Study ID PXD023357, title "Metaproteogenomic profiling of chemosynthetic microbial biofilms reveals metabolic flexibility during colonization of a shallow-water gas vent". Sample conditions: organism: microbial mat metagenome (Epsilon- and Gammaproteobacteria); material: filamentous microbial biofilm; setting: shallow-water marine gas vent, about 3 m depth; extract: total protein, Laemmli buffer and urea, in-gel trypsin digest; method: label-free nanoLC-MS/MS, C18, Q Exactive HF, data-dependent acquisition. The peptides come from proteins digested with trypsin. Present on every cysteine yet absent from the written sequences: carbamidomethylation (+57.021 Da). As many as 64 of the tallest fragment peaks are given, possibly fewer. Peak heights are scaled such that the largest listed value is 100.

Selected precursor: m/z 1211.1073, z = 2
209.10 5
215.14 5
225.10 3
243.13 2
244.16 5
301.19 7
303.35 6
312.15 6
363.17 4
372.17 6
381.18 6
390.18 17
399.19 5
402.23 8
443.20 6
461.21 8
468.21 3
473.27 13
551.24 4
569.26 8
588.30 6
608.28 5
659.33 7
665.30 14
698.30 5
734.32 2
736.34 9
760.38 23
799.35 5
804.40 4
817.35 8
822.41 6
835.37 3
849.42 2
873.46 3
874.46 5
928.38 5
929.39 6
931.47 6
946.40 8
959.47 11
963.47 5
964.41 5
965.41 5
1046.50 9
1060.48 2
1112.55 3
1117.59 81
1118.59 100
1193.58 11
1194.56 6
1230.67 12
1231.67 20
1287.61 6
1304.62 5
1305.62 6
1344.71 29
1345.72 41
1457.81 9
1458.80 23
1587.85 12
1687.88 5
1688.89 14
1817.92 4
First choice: ELSSSTETEINLPFITADATGPK, probability 99%
Error: +1.7 ppm | Bonds covered: 15 of 22
Marked peaks: 244.16 = y2 | 301.19 = y3 | 402.23 = y4 | 473.27 = y5 | 588.30 = y6 | 659.33 = y7 | 760.38 = y8 | 873.46 = y9 | 1117.59 = y11 | 1230.67 = y12 | 1344.71 = y13 | 1457.81 = y14 | 1687.88 = y16 | 243.13 = b2 | 734.32 = b7 | 835.37 = b8 | 964.41 = b9 | 1304.62 = b12 | 312.15 = b3-H2O | 399.19 = b4-H2O | 817.35 = b8-H2O | 946.40 = b9-H2O | 215.14 = a2 | 965.41 = b9 13C | 1118.59 = y11 13C | 1305.62 = b12 13C | 1345.72 = y13 13C